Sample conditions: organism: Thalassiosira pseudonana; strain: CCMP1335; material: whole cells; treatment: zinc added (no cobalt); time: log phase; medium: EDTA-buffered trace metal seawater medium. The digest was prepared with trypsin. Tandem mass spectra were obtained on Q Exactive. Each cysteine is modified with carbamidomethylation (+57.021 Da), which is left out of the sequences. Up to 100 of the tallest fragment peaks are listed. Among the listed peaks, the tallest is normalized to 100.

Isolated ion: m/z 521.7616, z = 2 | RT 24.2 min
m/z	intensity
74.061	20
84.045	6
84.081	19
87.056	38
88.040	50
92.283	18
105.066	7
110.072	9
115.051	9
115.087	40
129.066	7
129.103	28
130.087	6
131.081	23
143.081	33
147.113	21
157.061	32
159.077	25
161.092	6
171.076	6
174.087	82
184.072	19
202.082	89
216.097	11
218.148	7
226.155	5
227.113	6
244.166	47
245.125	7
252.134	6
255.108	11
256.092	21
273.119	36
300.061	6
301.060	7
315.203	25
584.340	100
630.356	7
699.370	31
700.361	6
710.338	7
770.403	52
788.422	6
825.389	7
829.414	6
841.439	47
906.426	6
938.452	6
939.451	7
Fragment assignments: y1 (147.11), y2 (244.17), y3 (315.20), y6 (584.34), y7 (699.37), y8 (770.40), y9 (841.44), b2 (202.08), b3 (273.12), y1-H2O (129.10), y1-NH3 (130.09), y2-H2O (226.16), b2-H2O (184.07), b3-H2O (255.11), b3-NH3 (256.09), a1 (87.06), a2 (174.09), a3 (245.13), int(AA-CO) (115.09), int(SA-CO) (131.08), int(AA) (143.08), int(SA) (159.08), immonium T (74.06), immonium K-NH3 (84.08), immonium D (88.04)
First choice: NSAADPATAPK
ID confidence: 0.99
Not ruled out: nothing close
Chemical formula: C43H71N13O17 | Calculated monoisotopic mass: 1041.5091 Da | Mass error: -0.4 ppm | Cleavages seen: 7 of 10 | Source protein: ornithine carbamoyltransferase (THAPSDRAFT_997, B8BT16) | Residues the ladder does not order: N1-S2, P6-T8